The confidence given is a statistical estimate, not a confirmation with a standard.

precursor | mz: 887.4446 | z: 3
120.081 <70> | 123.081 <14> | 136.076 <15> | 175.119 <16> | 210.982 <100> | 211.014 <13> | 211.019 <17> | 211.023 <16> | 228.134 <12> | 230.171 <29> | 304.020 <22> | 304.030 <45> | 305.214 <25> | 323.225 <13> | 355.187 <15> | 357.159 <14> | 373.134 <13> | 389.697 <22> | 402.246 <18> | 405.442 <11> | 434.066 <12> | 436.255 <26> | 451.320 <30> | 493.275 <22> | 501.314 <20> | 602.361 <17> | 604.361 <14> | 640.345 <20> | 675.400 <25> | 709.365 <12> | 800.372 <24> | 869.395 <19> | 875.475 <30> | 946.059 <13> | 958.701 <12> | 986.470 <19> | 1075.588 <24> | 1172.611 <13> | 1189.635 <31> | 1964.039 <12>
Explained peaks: {"F immonium": 120.081, "y(1)": 175.119, "internal-VQ": 228.134, "cleaved tag": 305.214, "internal-QED": 373.134, "y(3)": 402.246, "b(1)": 436.255, "b(2)": 493.275, "y(4)": 501.314, "y(5)": 602.361, "b(3)": 640.345, "b(4)": 800.372, "b(5)-H2O": 869.395, "y(7)": 875.475, "b(6)": 986.470, "y(9)": 1075.588, "y(10)-NH3": 1172.611, "y(10)": 1189.635}
Best match: (+304.21)-MGFC(+57.02)SVQEDINSLC(+57.02)LTVVQR
Est. probability: 0.99
Mass error: +1.0 ppm
Explained intensity: 47%
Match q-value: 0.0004
Source protein: Hydroxymethylglutaryl-CoA synthase, mitochondrial (Hmgcs2, P22791)
Position in protein: 93-112
Taxon: Rattus norvegicus
Measured neutral mass: 2659.312 Da

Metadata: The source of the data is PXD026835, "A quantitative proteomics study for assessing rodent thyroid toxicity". Organism: Rattus norvegicus. The proteins were cleaved with trypsin. Spectra were recorded on Q Exactive HF using HCD fragmentation.